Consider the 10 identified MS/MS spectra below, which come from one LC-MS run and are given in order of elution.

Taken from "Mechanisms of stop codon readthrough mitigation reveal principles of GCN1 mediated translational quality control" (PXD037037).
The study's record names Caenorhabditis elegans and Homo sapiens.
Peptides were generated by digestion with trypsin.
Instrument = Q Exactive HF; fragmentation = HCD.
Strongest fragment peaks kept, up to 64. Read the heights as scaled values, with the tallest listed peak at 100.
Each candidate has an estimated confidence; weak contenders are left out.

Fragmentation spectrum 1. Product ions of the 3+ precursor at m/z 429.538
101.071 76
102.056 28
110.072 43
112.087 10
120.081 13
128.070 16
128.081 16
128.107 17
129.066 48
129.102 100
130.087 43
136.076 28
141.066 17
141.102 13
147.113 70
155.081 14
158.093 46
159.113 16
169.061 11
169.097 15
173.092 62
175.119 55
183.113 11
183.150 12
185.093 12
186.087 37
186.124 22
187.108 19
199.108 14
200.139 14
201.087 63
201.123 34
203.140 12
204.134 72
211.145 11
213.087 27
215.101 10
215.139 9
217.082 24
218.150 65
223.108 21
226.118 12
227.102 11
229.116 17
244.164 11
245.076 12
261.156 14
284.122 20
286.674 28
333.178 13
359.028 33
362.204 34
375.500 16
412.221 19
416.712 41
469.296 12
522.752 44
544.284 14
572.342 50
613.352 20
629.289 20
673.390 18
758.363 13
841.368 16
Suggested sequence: GANPDLRDEDGK
Match confidence: fairly confident, 90%
Could also be: nothing close
Peak identities:
147.113 → y_1
204.134 → y_2
416.712 → y_7++
522.752 → y_9++
129.066 → b_2
129.102 → y_1-H2O
130.087 → y_1-NH3
186.124 → y_2-H2O
187.108 → y_2-NH3
101.071 → a_2
102.056 → imm(E)
112.087 → imm(R-NH3)

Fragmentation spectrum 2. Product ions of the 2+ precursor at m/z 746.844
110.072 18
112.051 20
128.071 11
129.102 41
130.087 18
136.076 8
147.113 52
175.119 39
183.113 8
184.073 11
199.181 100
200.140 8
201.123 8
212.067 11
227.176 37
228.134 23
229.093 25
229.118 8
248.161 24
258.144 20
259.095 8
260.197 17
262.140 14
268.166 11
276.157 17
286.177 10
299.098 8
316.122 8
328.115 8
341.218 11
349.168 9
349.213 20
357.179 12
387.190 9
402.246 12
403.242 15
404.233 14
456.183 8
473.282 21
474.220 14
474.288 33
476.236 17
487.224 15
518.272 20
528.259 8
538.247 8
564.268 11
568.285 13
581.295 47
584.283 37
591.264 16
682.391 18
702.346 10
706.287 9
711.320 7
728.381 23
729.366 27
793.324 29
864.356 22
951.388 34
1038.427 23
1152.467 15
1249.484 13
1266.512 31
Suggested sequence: IINNSSASDDAEEK
Match confidence: confident, 99%
Could also be: nothing close
Peak identities:
147.113 → y_1
276.157 → y_2
476.236 → y_4
591.264 → y_5
706.287 → y_6
793.324 → y_7
864.356 → y_8
951.388 → y_9
1038.427 → y_10
1152.467 → y_11
1266.512 → y_12
227.176 → b_2
341.218 → b_3
129.102 → y_1-H2O
130.087 → y_1-NH3
258.144 → y_2-H2O
387.190 → y_3-H2O
1249.484 → y_12-NH3
199.181 → a_2

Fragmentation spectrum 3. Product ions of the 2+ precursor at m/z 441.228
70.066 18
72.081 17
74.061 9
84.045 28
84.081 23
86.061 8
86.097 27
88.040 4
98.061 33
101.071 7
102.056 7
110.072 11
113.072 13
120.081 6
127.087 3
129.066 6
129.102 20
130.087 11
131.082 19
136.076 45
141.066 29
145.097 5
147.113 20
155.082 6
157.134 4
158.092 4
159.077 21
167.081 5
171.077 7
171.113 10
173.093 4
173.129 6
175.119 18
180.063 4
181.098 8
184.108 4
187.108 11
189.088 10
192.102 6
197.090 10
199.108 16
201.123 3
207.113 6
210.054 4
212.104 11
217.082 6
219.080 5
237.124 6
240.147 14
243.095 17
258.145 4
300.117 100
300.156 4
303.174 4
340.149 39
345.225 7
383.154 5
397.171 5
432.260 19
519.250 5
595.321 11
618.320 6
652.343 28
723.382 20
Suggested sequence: GTAGYSGIR
Match confidence: confident, 99%
Could also be: nothing close
Peak identities:
175.119 → y_1
345.225 → y_3
432.260 → y_4
595.321 → y_5
652.343 → y_6
723.382 → y_7
159.077 → b_2
158.092 → y_1-NH3
141.066 → b_2-H2O
212.104 → b_3-H2O
131.082 → a_2
258.145 → int(SGI)
74.061 → imm(T)
86.097 → imm(L/I)
136.076 → imm(Y)

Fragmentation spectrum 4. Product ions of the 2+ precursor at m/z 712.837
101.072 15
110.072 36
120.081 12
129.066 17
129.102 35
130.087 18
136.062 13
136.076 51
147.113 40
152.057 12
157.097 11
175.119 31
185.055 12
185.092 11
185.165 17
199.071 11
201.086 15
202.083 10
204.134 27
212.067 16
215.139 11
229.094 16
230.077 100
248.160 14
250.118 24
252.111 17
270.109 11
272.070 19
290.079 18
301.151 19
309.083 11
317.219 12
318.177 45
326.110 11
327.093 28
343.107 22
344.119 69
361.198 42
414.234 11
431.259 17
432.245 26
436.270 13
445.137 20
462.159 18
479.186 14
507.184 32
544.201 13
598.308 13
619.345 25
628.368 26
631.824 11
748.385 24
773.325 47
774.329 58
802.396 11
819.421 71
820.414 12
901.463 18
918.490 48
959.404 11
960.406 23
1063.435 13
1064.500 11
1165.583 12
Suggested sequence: DNNYVAESTLNGK
Match confidence: confident, 99%
Could also be: nothing close
Peak identities:
147.113 → y_1
204.134 → y_2
318.177 → y_3
431.259 → y_4
619.345 → y_6
748.385 → y_7
819.421 → y_8
918.490 → y_9
230.077 → b_2
344.119 → b_3
507.184 → b_4
129.102 → y_1-H2O
130.087 → y_1-NH3
301.151 → y_3-NH3
414.234 → y_4-NH3
802.396 → y_8-NH3
901.463 → y_9-NH3
212.067 → b_2-H2O
326.110 → b_3-H2O
327.093 → b_3-NH3
202.083 → a_2
479.186 → a_4
201.086 → int(AE)
215.139 → int(TL)
229.094 → int(NN)
136.076 → imm(Y)

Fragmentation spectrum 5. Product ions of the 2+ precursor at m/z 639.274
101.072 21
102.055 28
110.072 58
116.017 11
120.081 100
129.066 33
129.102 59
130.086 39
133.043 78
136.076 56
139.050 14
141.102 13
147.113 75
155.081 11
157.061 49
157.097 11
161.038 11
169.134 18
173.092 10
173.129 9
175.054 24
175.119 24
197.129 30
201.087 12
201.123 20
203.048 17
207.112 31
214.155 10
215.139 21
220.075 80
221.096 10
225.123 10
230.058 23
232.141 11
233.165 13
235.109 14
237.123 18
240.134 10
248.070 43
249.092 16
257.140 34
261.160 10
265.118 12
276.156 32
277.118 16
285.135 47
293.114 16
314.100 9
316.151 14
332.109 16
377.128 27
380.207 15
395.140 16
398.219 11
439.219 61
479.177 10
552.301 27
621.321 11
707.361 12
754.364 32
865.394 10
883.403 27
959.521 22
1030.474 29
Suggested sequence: C(cam)SFESDIYEK
Match confidence: confident, 99%
Could also be: nothing close
Peak identities:
147.113 → y_1
276.156 → y_2
439.219 → y_3
552.301 → y_4
754.364 → y_6
883.403 → y_7
1030.474 → y_8
248.070 → b_2
395.140 → b_3
129.102 → y_1-H2O
130.086 → y_1-NH3
865.394 → y_7-H2O
230.058 → b_2-H2O
377.128 → b_3-H2O
133.043 → a_1
220.075 → a_2
207.112 → int(SF-CO)
235.109 → int(SF)
265.118 → int(YE-CO)
277.118 → int(FE)
293.114 → int(YE)
314.100 → int(ESD-H2O)
316.151 → int(SDI)
332.109 → int(ESD)
479.177 → int(FESD)
102.055 → imm(E)
120.081 → imm(F)
136.076 → imm(Y)

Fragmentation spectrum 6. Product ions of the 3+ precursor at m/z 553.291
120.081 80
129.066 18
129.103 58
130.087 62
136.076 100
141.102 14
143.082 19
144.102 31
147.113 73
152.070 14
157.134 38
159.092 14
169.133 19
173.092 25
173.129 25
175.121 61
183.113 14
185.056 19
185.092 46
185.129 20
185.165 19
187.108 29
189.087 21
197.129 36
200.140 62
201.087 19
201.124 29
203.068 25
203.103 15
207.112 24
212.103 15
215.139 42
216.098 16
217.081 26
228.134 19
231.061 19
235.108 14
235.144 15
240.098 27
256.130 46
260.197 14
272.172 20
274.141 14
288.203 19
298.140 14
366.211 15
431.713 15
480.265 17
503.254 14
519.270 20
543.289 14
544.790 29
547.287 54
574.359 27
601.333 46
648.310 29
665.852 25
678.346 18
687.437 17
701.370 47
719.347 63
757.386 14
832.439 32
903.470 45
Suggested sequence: QQAELEIDREGLTR
Match confidence: confident, 99%
Could also be: nothing close
Peak identities:
175.121 → y_1
366.211 → y_6++
480.265 → y_8++
544.790 → y_9++
601.333 → y_10++
665.852 → y_11++
701.370 → y_12++
240.098 → b_2-NH3
547.287 → parent-H2O+++

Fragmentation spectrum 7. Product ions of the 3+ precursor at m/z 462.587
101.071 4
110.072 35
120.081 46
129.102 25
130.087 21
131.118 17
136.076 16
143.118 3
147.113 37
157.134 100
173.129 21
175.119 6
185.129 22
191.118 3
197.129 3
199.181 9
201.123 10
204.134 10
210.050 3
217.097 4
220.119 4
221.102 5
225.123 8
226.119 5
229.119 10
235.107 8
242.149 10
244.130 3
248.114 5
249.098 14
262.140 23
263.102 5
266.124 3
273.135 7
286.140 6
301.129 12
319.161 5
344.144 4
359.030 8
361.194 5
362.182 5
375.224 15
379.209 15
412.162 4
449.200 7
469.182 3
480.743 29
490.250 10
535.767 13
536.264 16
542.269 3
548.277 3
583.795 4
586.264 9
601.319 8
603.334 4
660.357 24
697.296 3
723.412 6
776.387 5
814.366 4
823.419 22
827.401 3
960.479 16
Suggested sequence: ALLQHYGIDLDK
Match confidence: confident, 99%
Could also be: nothing close
Peak identities:
147.113 → y_1
262.140 → y_2
375.224 → y_3
490.250 → y_4
603.334 → y_5
660.357 → y_6
823.419 → y_7
960.479 → y_8
480.743 → y_8++
601.319 → y_10++
185.129 → b_2
129.102 → y_1-H2O
130.087 → y_1-NH3
244.130 → y_2-H2O
535.767 → y_9-H2O++
536.264 → y_9-NH3++
157.134 → a_2
201.123 → int(ID-CO)
229.119 → int(ID)
242.149 → int(LQ)
266.124 → int(QH)
273.135 → int(HY-CO)
286.140 → int(GID)
301.129 → int(HY)
344.144 → int(DLD)
379.209 → int(LQH)
449.200 → int(YGID)
542.269 → int(LQHY)
101.071 → imm(Q)
110.072 → imm(H)
136.076 → imm(Y)

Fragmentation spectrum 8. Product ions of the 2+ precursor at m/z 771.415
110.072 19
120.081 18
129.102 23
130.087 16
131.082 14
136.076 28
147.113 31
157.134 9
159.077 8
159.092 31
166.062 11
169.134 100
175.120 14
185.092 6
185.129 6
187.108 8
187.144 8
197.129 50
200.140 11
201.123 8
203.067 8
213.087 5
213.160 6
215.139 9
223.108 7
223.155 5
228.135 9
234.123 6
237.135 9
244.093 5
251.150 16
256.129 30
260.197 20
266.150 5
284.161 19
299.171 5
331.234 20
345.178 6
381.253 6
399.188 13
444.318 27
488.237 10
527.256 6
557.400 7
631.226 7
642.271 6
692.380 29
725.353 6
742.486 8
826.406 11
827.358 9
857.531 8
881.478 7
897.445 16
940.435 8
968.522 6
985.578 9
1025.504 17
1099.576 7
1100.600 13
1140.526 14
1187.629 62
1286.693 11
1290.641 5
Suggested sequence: SAPVSDQDNAILALK
Match confidence: confident, 99%
Could also be: nothing close
Peak identities:
147.113 → y_1
260.197 → y_2
331.234 → y_3
444.318 → y_4
557.400 → y_5
742.486 → y_7
985.578 → y_9
1100.600 → y_10
1187.629 → y_11
1286.693 → y_12
692.380 → y_13++
159.077 → b_2
256.129 → b_3
129.102 → y_1-H2O
130.087 → y_1-NH3
131.082 → a_2
228.135 → a_3
266.150 → int(PVS-H2O)
284.161 → int(PVS)
299.171 → int(NAI)
399.188 → int(PVSD)
642.271 → int(PVSDQD)

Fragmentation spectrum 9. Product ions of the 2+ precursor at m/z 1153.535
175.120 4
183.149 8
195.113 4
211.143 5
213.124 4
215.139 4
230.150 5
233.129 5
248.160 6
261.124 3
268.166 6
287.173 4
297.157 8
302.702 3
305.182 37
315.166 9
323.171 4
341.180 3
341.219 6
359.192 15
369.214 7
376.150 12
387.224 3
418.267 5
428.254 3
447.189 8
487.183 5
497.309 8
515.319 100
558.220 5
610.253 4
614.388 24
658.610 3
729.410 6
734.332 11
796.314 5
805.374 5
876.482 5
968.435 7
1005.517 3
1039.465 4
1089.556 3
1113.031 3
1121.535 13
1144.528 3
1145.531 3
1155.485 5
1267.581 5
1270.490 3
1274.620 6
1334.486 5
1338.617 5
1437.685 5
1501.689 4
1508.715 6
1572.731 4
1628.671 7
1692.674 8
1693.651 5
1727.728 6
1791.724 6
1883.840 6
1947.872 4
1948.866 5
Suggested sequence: KTEPYDAYADM(ox)EFDVPIGTK
Match confidence: confident, 99%
Could also be: nothing close
Peak identities:
248.160 → y_2
305.182 → y_3
418.267 → y_4
515.319 → y_5
614.388 → y_6
729.410 → y_7
876.482 → y_8
1005.517 → y_9
1267.581 → y_11
1338.617 → y_12
1501.689 → y_13
1572.731 → y_14
1947.872 → y_17
230.150 → b_2
359.192 → b_3
734.332 → b_6
805.374 → b_7
968.435 → b_8
1039.465 → b_9
1692.674 → b_14
1791.724 → b_15
287.173 → y_3-H2O
497.309 → y_5-H2O
1274.620 → y_12-CH4SO
1437.685 → y_13-CH4SO
213.124 → b_2-NH3
341.180 → b_3-H2O
1628.671 → b_14-CH4SO
1121.535 → parent-CH4SO++
1144.528 → parent-H2O++
183.149 → int(PI-CO)
211.143 → int(PI)
233.129 → int(PY-CO)
261.124 → int(PY)
268.166 → int(PIG)
369.214 → int(PIGT)
376.150 → int(PYD)
447.189 → int(PYDA)
610.253 → int(PYDAY)
1948.866 → y_17 M+1

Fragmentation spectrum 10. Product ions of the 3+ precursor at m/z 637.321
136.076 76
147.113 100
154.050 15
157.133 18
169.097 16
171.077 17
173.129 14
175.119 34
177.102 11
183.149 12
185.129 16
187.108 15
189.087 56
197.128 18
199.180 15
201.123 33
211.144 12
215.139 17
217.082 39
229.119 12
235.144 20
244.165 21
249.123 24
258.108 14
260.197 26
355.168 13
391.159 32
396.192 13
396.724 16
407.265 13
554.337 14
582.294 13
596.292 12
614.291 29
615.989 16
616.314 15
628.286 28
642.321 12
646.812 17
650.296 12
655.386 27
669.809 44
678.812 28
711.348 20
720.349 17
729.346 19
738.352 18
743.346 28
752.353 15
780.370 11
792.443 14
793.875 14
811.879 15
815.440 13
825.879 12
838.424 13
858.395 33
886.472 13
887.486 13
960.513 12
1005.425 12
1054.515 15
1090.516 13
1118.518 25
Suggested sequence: SEEQRLDM(ox)LHTFFLK
Match confidence: confident, 99%
Could also be: nothing close
Peak identities:
147.113 → y_1
260.197 → y_2
407.265 → y_3
554.337 → y_4
655.386 → y_5
792.443 → y_6
396.724 → y_6++
217.082 → b_2
858.395 → b_7
1005.425 → b_8
1118.518 → b_9
628.286 → b_10++
678.812 → b_11++
752.353 → b_12++
825.879 → b_13++
838.424 → y_13-H2O++
1054.515 → b_9-CH4SO
669.809 → b_11-H2O++
743.346 → b_12-H2O++
189.087 → a_2
1090.516 → a_9
615.989 → parent-CH4SO+++
201.123 → int(LD-CO)
229.119 → int(LD)
249.123 → int(TF)
258.108 → int(EQ)
396.192 → int(TFF)